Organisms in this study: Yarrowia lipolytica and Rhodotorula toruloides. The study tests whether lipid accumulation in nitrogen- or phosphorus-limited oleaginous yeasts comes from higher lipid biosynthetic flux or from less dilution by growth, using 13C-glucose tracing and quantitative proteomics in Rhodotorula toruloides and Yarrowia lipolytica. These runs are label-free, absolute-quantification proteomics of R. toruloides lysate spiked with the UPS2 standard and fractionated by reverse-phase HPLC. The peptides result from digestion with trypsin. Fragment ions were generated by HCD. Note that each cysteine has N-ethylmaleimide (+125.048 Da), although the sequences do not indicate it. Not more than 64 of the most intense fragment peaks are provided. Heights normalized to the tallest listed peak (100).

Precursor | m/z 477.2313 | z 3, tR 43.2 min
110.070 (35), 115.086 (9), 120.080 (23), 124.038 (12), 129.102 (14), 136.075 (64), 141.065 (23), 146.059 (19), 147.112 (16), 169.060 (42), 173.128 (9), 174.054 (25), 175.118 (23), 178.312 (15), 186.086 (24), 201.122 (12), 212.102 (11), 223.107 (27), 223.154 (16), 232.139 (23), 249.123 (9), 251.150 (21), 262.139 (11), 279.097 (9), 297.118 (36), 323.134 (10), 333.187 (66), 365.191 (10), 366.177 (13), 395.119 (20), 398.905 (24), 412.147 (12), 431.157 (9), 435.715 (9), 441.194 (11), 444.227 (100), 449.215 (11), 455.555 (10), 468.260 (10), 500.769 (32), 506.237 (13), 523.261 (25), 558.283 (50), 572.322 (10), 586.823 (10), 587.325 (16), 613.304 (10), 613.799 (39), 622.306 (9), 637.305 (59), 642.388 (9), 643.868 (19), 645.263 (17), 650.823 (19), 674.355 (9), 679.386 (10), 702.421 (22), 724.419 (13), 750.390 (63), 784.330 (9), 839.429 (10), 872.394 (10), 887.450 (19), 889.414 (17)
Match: EGQDIHINW(+3.99)TGR (prob. 90%)
Molecular formula: C60H92N20O21
Error: -1.8 ppm
Share of listed intensity explained: 58%
Bonds covered: 11 of 11
Precursor neutral mass: 1428.672 Da
Labelled peaks:
* 175.118 = y1
* 232.139 = y2
* 333.187 = y3
* 523.261 = y4
* 637.305 = y5
* 750.390 = y6
* 887.450 = y7
* 444.227 = y7^2+
* 500.769 = y8^2+
* 558.283 = y9^2+
* 622.306 = y10^2+
* 650.823 = y11^2+
* 506.237 = y4-NH3
* 435.715 = y7-NH3^2+
* 613.304 = y10-H2O^2+
* 613.799 = y10-NH3^2+
* 169.060 = b2-H2O
* 297.118 = b3-H2O
* 412.147 = b4-H2O
* 889.414 = b8-H2O
* 186.086 = internal GQ
* 223.154 = internal IH-CO
* 251.150 = internal IH
* 365.191 = internal HIN
* 366.177 = internal DIH
* 110.070 = Imm-H